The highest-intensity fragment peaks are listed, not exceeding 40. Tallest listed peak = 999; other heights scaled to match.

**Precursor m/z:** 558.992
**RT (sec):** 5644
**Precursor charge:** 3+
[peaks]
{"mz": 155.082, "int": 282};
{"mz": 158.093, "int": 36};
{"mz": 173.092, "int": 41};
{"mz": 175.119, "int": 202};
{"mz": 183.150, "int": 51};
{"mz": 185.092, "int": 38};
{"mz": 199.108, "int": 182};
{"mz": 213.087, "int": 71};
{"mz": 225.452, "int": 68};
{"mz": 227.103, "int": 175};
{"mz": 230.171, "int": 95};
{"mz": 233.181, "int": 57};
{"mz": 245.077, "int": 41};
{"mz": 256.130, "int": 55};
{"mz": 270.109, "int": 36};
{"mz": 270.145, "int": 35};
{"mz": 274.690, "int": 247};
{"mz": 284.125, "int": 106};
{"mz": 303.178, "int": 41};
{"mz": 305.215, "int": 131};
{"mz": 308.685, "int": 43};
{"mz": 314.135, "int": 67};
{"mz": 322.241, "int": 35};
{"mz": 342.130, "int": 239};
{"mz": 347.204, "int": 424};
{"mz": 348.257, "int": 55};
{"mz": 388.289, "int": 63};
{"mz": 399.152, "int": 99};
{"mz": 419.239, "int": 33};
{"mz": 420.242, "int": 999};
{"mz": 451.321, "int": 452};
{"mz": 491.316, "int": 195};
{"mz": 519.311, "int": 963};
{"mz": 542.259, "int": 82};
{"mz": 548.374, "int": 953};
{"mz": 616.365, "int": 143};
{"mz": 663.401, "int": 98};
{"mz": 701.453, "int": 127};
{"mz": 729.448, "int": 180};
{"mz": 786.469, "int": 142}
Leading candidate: [+304.2071]-DVPLGPEDPK[+304.2071]
How sure: 99%
Molecular formula: C63[13C]14H125N13[15N]4O23
Calculated monoisotopic mass: 1673.9485 Da
Intensity explained: 79%
Bond coverage: 8 of 9
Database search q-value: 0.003
Protein match: Neurofascin (Nfasc, P97685)
Residues: 1146-1155
Labelled peaks:
155.082: int GP
185.092: int DP-CO
199.108: int PE-CO
213.087: int DP
227.103: int PE
245.077: int ED
274.690: y2^2
284.125: int GPE
305.215: whole tag
342.130: int PED
399.152: int GPED
420.242: b1
451.321: y1
491.316: a2
519.311: b2
548.374: y2
616.365: b3
663.401: y3
701.453: a4
729.448: b4
786.469: b5

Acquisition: This one is from Rattus norvegicus. Sample conditions: material: whole brain. Digestion enzyme: trypsin. Note that the data were acquired on Orbitrap Fusion with HCD fragmentation.